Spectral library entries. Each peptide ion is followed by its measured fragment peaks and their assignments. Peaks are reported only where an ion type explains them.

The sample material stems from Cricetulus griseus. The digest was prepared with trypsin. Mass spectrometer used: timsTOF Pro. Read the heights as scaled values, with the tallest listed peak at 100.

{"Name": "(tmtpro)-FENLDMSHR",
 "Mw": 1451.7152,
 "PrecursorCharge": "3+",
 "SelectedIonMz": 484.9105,
 "mzs": [110.072, 120.081, 175.122, 295.152, 305.217, 357.179, 399.212, 424.288, 452.282, 530.250, 553.329, 581.324, 645.275, 695.368],
 "intensities": [100, 57, 18, 6, 11, 7, 14, 15, 35, 19, 6, 18, 20, 13],
 "ion": ["imm(H)", "imm(F)", "y1", "y2-17", "tag ion", "int ENL", "y3", "a1", "b1", "y4", "a2", "b2", "y5", "b3"]}
Match confidence: 99%